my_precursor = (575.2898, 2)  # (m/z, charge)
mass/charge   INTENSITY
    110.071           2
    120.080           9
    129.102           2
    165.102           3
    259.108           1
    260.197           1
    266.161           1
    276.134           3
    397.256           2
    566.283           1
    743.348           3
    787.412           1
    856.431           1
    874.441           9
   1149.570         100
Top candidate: FQSFQDHKL
Confidence: 0.99
Other candidates: none close
Monoisotopic mass: 1148.5615 Da
Precursor mass error: +3.1 ppm
Explained intensity: 94%
Bond coverage: 4 of 8
From protein: Protein FRG1 (FRG1, Q14331)
Protein positions: 213-221
Organism: Homo sapiens
Observed mass: 1148.565 Da
Stretches of unproven order: F1-Q2, F4-D6, K8-L9
Assigned peaks:
1149.570: p
874.441: y7
120.080: imm(F)
276.134: b2
110.071: imm(H)
397.256: y3
787.412: y6
856.431: y7-H2O
260.197: y2
259.108: b2-NH3
566.283: p-H2O²⁺

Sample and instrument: The sample was obtained from Homo sapiens. Recorded for this sample: run type: fraction series; strain: SK-N-MC expressing HLA-A*02:01; material: cells; health: Ewing sarcoma; treatment: untreated; extract: HLA class I peptides (bb7.2 immunoprecipitation); fraction: 7. Protease digestion: not performed. The peptides were measured on Orbitrap Fusion.